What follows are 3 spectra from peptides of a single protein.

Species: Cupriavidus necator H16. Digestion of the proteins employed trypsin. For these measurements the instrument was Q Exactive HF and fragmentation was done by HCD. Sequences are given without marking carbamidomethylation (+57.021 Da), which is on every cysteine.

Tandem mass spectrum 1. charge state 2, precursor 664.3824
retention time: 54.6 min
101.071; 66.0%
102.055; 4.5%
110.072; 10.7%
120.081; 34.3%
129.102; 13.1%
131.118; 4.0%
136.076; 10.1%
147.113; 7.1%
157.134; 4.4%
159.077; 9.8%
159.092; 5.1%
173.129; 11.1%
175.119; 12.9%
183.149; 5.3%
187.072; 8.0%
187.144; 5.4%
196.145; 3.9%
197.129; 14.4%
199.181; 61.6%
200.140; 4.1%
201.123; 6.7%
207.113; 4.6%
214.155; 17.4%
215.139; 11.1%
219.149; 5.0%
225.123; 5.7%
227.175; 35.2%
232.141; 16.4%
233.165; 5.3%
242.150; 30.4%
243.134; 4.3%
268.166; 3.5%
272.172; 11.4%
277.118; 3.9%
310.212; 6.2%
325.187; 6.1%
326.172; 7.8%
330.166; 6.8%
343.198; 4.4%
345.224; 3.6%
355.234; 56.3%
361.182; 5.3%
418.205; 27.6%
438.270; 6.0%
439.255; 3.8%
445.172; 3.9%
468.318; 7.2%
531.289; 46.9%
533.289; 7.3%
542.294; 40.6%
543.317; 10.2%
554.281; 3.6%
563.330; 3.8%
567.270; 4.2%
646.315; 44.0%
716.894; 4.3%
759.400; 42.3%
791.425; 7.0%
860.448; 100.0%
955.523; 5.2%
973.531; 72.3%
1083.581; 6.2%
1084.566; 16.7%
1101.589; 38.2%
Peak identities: y1 +R 175.119, y2 +G 232.141, y3 +E 361.182, y4 +G 418.205, y5 +L 531.289, y6 +D 646.315, y7 +L 759.400, y8 +T 860.448, y9 +L 973.531, y10 +Q 1101.589, b2 +LL 227.175, b3 +Q 355.234, b4 +L 468.318, y9-H2O 955.523, y10-H2O 1083.581, y10-NH3 1084.566, y10-H2O++ 542.294, a2 199.181, int(GE-CO) 159.077, int(GE) 187.072, int(LT-CO) 187.144, int(LT-H2O) 197.129, int(LQ-CO) 214.155, int(LT) 215.139, int(LQ) 242.150, int(QLT-H2O) 325.187, int(TLD) 330.166, int(QLT) 343.198, Imm-Q 101.071, Imm-E 102.055
Candidate: LLQLTLDLGEGR
Posterior probability: 0.99

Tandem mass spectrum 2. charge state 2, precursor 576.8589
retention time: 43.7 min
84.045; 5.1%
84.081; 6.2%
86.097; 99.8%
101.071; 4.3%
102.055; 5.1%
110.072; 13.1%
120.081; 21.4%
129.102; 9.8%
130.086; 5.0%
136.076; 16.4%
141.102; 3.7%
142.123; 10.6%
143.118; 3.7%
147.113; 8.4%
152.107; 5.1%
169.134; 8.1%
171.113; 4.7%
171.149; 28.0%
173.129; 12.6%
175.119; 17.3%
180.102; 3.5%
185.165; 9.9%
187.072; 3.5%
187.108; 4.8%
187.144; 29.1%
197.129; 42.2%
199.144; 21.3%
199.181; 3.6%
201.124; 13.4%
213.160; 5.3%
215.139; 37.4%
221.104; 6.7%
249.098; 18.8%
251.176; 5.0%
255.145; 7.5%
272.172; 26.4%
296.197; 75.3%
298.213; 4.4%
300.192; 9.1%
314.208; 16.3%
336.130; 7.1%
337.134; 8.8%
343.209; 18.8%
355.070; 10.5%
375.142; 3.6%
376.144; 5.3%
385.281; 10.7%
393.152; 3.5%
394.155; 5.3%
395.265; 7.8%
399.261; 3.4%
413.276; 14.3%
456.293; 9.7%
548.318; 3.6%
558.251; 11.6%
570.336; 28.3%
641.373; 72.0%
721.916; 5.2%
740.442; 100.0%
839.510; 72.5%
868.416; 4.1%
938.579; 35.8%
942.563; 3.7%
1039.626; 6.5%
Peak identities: y1 +R 175.119, y2 +P 272.172, y3 +A 343.209, y4 +L 456.293, y5 +N 570.336, y6 +A 641.373, y7 +V 740.442, y8 +V 839.510, y9 +V 938.579, y10 +T 1039.626, b2 +LT 215.139, b3 +V 314.208, b4 +V 413.276, y2-NH3 255.145, b2-H2O 197.129, b3-H2O 296.197, b4-H2O 395.265, a2 187.144, a4 385.281, int(VA-CO) 143.118, int(VA) 171.113, int(VV-CO) 171.149, int(TV-CO) 173.129, int(VV) 199.144, int(TV) 201.124, int(VVV) 298.213, int(TVV) 300.192, int(TVVV) 399.261, Imm-L/I 86.097
Candidate: LTVVVANLAPR
Posterior probability: 0.99

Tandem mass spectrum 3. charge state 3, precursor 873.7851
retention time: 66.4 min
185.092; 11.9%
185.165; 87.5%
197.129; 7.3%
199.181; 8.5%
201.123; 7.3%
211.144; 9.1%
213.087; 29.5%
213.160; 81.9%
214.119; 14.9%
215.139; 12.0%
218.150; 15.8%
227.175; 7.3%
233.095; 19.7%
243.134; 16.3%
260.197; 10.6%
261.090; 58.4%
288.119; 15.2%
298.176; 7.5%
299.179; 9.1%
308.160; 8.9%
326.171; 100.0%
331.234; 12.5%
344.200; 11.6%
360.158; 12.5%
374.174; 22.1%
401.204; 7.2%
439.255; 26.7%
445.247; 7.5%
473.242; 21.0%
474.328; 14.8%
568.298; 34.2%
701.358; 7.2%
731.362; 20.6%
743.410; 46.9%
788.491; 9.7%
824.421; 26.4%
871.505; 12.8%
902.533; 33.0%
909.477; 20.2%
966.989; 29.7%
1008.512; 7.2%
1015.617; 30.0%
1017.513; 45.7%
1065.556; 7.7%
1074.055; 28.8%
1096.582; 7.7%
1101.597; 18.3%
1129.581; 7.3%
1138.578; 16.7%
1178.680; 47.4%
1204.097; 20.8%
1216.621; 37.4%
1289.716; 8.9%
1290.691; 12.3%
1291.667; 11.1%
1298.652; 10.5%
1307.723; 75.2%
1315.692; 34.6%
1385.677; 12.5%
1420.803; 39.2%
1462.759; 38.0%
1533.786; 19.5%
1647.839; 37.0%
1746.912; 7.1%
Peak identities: y2 +AK 218.150, y3 +L 331.234, y6 +PWE 743.410, y7 +K 871.505, y9 +TE 1101.597, y10 +D 1216.621, y11 +V 1315.692, y12 +F 1462.759, y13 +A 1533.786, y14 +N 1647.839, y14++ 824.421, y15 +V 1746.912, y16++ +A 909.477, y17++ +D 966.989, y18++ +T 1017.513, y19++ +L 1074.055, y20++ +E 1138.578, y21++ +M 1204.097, b2 +LV 213.160, b3 +M 344.200, b4 +E 473.242, y2-NH3 201.123, y11-NH3 1298.652, y18-H2O++ 1008.512, y20-H2O++ 1129.581, a2 185.165, a4 445.247, int(LT-H2O) 197.129, int(VN) 214.119, int(LT) 215.139, int(ME-CO) 233.095, int(EL) 243.134, int(ME) 261.090, int(TDA) 288.119, int(VME) 360.158, int(MEL) 374.174, int(LTDA) 401.204
Candidate: LVMELTDAVNAFVDTEKPWELAK
Posterior probability: 0.99

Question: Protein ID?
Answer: Methionine--tRNA ligase (metG, Q0K7K0).

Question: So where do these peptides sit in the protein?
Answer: LVMELTDAVNAFVDTEKPWELAK (447-469), LLQLTLDLGEGR (603-614), LTVVVANLAPR (635-645).

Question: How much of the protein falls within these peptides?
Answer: Sequence coverage is 7% (46 of 686 residues).